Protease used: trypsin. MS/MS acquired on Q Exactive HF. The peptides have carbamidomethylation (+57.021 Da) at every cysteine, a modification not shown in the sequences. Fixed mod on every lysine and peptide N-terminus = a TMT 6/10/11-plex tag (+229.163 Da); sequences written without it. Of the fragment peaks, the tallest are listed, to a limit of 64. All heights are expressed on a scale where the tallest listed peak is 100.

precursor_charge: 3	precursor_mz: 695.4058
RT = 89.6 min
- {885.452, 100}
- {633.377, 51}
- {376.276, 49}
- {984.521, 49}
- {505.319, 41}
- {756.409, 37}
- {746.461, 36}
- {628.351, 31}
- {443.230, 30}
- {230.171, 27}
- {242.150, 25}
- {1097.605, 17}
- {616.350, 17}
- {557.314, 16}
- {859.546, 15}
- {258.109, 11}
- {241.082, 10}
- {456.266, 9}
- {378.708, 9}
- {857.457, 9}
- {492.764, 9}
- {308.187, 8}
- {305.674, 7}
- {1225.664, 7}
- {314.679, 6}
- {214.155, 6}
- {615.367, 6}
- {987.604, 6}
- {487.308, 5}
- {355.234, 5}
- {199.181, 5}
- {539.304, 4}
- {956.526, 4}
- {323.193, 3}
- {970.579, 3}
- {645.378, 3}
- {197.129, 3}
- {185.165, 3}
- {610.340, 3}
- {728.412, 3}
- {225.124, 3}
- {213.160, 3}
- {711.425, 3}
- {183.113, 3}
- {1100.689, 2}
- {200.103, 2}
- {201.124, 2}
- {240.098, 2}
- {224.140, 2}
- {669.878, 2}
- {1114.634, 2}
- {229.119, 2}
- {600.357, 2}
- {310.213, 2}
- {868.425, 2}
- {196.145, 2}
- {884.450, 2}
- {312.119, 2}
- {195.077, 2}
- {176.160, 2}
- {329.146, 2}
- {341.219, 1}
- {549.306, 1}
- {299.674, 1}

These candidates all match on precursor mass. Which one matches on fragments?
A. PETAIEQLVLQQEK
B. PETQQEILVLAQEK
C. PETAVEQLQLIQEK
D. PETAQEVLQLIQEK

Answer: D

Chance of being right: 99%
Fragment ions: 885.452 b6, 633.377 y3, 376.276 y1, 984.521 b7, 505.319 y2, 756.409 b5, 746.461 y4, 628.351 b4, 230.171 whole tag, 242.150 internal LQ, 1097.605 b8, 616.350 y3-NH3, 557.314 b3, 859.546 y5, 258.109 internal QE, 456.266 b2, 857.457 a6, 308.187 y3-H2O²⁺, 1225.664 b9, 214.155 internal LQ-CO, 615.367 y3-H2O, 987.604 y6, 487.308 y2-H2O, 355.234 internal LQL, 539.304 b3-H2O, 956.526 a7, 970.579 y6-NH3, 185.165 internal VL-CO, 610.340 b4-H2O, 728.412 a5, 213.160 internal VL, 1100.689 y7, 200.103 internal AQ, 201.124 internal EV-CO, 240.098 internal QE-H2O, 229.119 internal EV, 600.357 a4, 868.425 b6-NH3, 329.146 internal AQE, 341.219 internal VLQ